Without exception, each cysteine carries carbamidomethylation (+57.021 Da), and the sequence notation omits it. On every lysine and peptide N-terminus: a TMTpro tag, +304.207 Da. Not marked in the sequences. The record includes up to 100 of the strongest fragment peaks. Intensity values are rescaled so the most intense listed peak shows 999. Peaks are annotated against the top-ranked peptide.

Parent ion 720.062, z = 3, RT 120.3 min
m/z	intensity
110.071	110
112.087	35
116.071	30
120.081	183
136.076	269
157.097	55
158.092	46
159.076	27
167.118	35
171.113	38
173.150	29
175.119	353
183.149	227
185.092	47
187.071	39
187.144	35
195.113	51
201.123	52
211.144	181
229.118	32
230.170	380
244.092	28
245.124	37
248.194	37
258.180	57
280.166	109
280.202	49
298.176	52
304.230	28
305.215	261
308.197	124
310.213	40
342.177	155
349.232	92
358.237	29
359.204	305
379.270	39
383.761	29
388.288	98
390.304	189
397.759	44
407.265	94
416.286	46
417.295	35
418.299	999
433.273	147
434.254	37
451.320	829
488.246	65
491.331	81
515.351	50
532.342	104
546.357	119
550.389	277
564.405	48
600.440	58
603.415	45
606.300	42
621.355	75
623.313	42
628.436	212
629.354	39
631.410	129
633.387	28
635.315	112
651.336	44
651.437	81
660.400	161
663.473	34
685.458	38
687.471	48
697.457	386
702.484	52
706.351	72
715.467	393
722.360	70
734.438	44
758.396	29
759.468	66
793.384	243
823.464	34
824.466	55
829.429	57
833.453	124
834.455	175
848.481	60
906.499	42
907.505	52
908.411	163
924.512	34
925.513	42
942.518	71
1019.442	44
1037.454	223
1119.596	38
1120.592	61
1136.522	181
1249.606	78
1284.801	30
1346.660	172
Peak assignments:
mz,ion
175.119,y1
359.204,y3
488.246,y4
635.315,y5
706.351,y6
793.384,y7
908.411,y8
1037.454,y9
1136.522,y10
1249.606,y11
1346.660,y12
722.360,y13^2+
418.299,b1
515.351,b2
628.436,b3
715.467,b4
158.092,y1-NH3
245.124,y2-NH3
342.177,y3-NH3
1019.442,y9-H2O
697.457,b4-H2O
390.304,a1
600.440,a3
687.471,a4
157.097,internal-SP-CO
159.076,internal-SA
167.118,internal-PP-CO
183.149,internal-PL-CO
185.092,internal-SP
195.113,internal-PP
201.123,internal-LS
211.144,internal-PL
229.118,internal-VE
280.166,internal-PLS-H2O
298.176,internal-PLS
308.197,internal-PPL
310.213,internal-PLV
407.265,internal-PPLV
651.336,internal-PPLVED
112.087,R-NH3 immonium
120.081,F immonium
305.215,whole tag
Top candidate: LPLSPPLVEDSAFEPSR (firm, 99%)
Modified residues: only the fixed ones
Calculated monoisotopic mass: 2157.1642 Da
Intensity explained: 56%
Cleavages seen: 15 of 16
Source protein: Molybdopterin synthase catalytic subunit (MOCS2, O96007)
Position in protein: 17-33
Precursor neutral mass: 2157.164 Da
Order not fixed by the main ion series: P15-S16
Likely co-fragmented peptide: QLNYTIGEVPISFVDR/3 at m/z 719.06, with b2 546.357, y5 623.313, b3 660.400, b4 823.464, y7 833.453, b5 924.512

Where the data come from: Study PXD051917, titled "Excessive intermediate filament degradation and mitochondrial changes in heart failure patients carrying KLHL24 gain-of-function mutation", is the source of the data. Sample source (organism): Homo sapiens. Cleavage enzyme: trypsin. MS instrument: Orbitrap Exploris 480 | fragmentation: HCD.